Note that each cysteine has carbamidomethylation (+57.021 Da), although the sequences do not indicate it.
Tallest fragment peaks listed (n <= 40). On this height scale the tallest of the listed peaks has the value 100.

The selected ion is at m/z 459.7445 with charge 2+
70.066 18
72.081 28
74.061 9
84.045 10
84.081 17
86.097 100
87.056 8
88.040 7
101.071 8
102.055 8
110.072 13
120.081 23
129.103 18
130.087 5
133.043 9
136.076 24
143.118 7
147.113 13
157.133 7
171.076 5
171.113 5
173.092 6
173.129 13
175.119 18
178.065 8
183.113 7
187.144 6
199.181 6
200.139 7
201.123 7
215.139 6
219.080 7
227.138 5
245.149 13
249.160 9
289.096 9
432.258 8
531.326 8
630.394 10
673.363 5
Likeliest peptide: CQVVGISR - favoured
Observed mass: 917.474 Da
Peaks accounted for: imm. V 72.081, imm. Q-NH3 84.045, imm. L/I 86.097, imm. Q 101.071, a1+ 133.043, y1+ 175.119, b2+ 289.096, y4+ 432.258, y5+ 531.326, y6+ 630.394

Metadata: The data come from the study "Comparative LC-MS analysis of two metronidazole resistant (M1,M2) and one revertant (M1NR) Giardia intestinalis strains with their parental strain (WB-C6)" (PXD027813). The specimen is from Giardia lamblia ATCC 50803. The sample: material: trophozoite cells; medium: TYI-S-33; strain: WB-C6; genotype: parental, metronidazole sensitive. The proteins had been digested by trypsin. Setup: Q Exactive Plus, HCD.